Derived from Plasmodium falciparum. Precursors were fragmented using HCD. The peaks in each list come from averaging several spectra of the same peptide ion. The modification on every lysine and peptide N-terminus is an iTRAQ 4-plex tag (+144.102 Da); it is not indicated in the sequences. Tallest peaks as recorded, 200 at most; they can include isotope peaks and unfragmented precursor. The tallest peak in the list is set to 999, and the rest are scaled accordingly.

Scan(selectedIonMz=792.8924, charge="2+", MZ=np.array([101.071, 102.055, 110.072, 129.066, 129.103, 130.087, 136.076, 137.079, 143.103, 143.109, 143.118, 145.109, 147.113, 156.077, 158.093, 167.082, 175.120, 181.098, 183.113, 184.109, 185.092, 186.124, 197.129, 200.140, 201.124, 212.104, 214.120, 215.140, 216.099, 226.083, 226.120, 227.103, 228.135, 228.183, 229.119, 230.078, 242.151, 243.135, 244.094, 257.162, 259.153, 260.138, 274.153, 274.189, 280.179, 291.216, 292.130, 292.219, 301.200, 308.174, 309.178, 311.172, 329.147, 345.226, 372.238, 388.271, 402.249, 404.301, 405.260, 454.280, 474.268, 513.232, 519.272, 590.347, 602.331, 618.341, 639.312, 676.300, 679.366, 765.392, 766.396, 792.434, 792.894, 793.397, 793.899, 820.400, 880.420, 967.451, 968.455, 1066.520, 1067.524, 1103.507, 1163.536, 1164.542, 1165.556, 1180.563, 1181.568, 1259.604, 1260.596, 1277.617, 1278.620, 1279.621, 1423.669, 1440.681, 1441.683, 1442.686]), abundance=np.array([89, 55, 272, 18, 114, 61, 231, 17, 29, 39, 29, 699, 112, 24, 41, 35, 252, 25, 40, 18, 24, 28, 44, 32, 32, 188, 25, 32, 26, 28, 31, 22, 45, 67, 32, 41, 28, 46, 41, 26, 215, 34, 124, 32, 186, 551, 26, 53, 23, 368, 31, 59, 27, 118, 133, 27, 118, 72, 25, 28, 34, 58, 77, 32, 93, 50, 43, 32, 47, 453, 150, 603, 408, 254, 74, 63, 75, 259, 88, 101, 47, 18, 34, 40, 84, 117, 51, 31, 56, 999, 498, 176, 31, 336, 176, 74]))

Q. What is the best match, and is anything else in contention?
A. YPNVSDYQEAVR [99%]

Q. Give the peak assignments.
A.
175.120: y1 +R
274.189: y2 +V
345.226: y3 +A
474.268: y4 +E
602.331: y5 +Q
765.392: y6 +Y
880.420: y7 +D
967.451: y8 +S
1066.520: y9 +V
1180.563: y10 +N
1277.617: y11 +P
639.312: y11^2
308.174: b1 +Y
519.272: b3 +PN
618.341: b4 +V
820.400: b6 +SD
158.093: y1-17
257.162: y2-17
1163.536: y10-17
1259.604: y11-18
1260.596: y11-17
280.179: a1
590.347: a4
792.894: precursor^2
184.109: int(PN-28)
186.124: int(NV-28)
212.104: int(PN)
214.120: int(NV)
292.130: int(YQ)
311.172: int(PNV)
329.147: int(QEA)
513.232: int(PNVSD)
676.300: int(PNVSDY)
101.071: immonium Q
102.055: immonium E
136.076: immonium Y
145.109: intact tag
137.079: immonium Y isotope
309.178: b1 isotope
766.396: y6 isotope
793.397: precursor^2 isotope
793.899: precursor^2 2nd isotope
968.455: y8 isotope
1067.524: y9 isotope
1164.542: y10-17 isotope
1181.568: y10 isotope
1278.620: y11 isotope
1279.621: y11 2nd isotope

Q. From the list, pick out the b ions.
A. b1, b3, b4 and b6.

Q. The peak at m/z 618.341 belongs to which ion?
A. For m/z 618.341, the assignment is b4: the first 4 residues (YPNV), charge 1+.